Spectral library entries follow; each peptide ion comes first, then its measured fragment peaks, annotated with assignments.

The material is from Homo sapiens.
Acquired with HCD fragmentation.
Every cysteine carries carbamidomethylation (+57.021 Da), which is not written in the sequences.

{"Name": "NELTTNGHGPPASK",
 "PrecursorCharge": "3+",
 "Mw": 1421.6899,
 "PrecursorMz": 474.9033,
 "ms2": [[110.072, 431, "imm H"], [111.233, 100], [129.066, 68], [129.102, 386, "y1-H2O"], [130.086, 184, "y1-NH3"], [147.113, 314, "y1"], [154.094, 55], [157.061, 118], [157.097, 61], [158.093, 71], [179.442, 74], [181.061, 189], [185.093, 64], [187.144, 161], [197.127, 78], [198.087, 84], [199.071, 434], [216.099, 683, "a2"], [216.136, 75, "y2-H2O"], [226.081, 574, "b2-H2O"], [234.145, 419, "y2"], [244.092, 475, "b2"], [253.118, 103], [274.188, 138], [277.119, 82], [323.124, 115], [326.098, 91], [339.166, 115, "b3-H2O"], [340.146, 113, "b3-NH3"], [347.188, 151, "y7²⁺"], [358.180, 140], [402.235, 196, "y4"], [432.720, 186, "y9²⁺"], [464.953, 112], [483.237, 323, "y10²⁺"], [499.287, 531, "y5"], [533.769, 329, "y11²⁺"], [534.263, 150], [538.299, 113, "y6-H2O"], [556.311, 999, "y6"], [569.243, 92], [588.309, 199], [590.308, 176, "y12²⁺"], [693.366, 130, "y7"], [750.393, 189, "y8"], [750.535, 100], [864.424, 169, "y9"], [1015.147, 103]]}
Confidence: 98%

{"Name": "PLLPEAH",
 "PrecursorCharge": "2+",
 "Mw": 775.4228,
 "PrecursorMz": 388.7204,
 "ms2": [[110.072, 256, "imm H"], [120.082, 43], [129.103, 34], [130.087, 30], [136.077, 18], [147.114, 32], [156.078, 695, "y1"], [162.104, 12], [169.135, 15], [175.120, 28], [181.110, 23], [183.150, 999, "a2"], [190.099, 10], [192.078, 18], [199.109, 45], [199.182, 19], [201.089, 20, "internal EA"], [209.105, 139, "y2-H2O"], [211.146, 804, "b2"], [227.117, 469, "y2"], [260.198, 30], [274.189, 22], [280.132, 14, "internal PEA-H2O"], [298.142, 273, "internal PEA"], [315.169, 16], [316.152, 48], [322.181, 25, "internal LPE-H2O"], [324.230, 61, "b3"], [338.148, 65, "y3-H2O"], [340.188, 38, "internal LPE"], [356.158, 54, "y3"], [366.143, 51], [371.231, 32], [374.186, 14], [383.232, 42], [392.676, 10], [407.209, 25], [411.227, 80, "internal LPEA"], [417.191, 32], [429.237, 21], [435.203, 51, "y4-H2O"], [435.273, 12], [453.212, 547, "y4"], [496.318, 13], [520.290, 19], [548.286, 52, "y5-H2O"], [566.297, 183, "y5"], [593.367, 16], [609.343, 13], [661.376, 12, "y6-H2O"], [679.383, 36, "y6"], [701.309, 11]]}
Confidence: 99%